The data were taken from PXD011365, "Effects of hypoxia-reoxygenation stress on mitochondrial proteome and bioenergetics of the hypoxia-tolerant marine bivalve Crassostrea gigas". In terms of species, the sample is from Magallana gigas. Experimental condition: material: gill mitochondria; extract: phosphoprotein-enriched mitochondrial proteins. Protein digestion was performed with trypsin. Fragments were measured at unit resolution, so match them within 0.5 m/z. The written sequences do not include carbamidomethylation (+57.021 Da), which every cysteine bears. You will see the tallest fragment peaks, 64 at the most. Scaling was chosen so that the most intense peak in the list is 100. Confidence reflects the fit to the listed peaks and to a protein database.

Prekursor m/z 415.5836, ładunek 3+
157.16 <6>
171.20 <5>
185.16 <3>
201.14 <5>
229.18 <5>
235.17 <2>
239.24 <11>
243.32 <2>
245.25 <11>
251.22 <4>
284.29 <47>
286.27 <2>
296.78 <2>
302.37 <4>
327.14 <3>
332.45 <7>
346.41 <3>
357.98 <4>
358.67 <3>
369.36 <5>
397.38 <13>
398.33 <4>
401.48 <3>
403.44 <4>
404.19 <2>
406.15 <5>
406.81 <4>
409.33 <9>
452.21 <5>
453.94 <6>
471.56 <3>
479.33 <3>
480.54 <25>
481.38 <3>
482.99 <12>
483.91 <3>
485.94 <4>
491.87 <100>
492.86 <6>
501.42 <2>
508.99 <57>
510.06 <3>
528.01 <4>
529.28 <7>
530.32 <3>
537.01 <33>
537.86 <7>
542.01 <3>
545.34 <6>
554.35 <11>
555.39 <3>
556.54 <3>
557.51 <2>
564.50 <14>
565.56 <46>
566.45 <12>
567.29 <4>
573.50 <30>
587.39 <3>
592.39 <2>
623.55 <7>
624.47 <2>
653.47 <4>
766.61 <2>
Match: VELHLVGPVGPK [98%]
Elemental formula: C58H97N15O15 | Precursor mass error: +0.1 ppm | Share of listed intensity explained: 19% | Bond coverage: 5 of 11
Annotated peaks:
508.99 y10++
573.50 y11++
554.35 y6+
229.18 b2+
653.47 y7+
555.39 y6+ isotope
592.39 b5+
766.61 y8+